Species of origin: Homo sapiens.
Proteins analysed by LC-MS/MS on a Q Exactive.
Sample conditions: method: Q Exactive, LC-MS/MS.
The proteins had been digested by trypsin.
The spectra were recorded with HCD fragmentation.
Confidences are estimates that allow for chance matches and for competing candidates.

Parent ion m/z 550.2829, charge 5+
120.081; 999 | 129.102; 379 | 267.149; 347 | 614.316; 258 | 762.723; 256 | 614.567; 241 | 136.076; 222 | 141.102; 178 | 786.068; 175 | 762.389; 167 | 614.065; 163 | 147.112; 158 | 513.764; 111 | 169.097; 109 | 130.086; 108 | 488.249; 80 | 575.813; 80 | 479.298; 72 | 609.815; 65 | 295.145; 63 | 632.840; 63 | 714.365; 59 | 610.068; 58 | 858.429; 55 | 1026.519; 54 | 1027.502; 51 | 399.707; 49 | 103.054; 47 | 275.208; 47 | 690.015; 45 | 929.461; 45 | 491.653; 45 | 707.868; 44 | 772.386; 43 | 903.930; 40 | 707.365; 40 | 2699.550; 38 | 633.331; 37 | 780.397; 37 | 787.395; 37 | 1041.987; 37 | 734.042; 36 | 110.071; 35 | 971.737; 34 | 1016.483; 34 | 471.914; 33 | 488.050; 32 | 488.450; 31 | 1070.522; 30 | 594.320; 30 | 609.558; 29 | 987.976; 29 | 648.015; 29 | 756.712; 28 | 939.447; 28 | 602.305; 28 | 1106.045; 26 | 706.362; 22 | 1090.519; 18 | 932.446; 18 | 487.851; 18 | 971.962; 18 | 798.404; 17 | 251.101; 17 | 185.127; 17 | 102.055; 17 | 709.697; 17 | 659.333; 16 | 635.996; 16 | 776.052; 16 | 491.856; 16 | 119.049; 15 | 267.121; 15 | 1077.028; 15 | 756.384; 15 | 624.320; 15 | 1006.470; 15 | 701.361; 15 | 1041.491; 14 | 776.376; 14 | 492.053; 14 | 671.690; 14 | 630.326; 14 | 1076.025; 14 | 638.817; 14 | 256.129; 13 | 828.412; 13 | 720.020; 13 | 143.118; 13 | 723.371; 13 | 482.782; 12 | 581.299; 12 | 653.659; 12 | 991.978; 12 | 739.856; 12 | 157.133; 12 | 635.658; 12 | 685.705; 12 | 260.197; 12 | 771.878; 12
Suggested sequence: FFPASADRTVIDYNGERTLDGFKK
Est. probability: 99%
Alternative assignments: none
Mods: none
Theoretical neutral mass: 2746.3715 Da
Explained intensity: 57%
Taxon: Homo sapiens
Observed mass: 2746.378 Da
Identified fragments:
immonium F	120.08
y1-H2O	129.10
a2	267.15
y20^3 isotope	762.72
immonium Y	136.08
PA-CO internal	141.10
y21^3	786.07
y20^3	762.39
y1	147.11
PA internal	169.10
y1-NH3	130.09
y10^2	575.81
y4	479.30
b2	295.15
y11^2	632.84
y12^2	714.37
y2	275.21
y5	594.32
immonium E	102.06
y18^3	709.70
y11-NH3^2	624.32
PAS internal	256.13
y14^2	828.41
y8^2	482.78
y13^2	771.88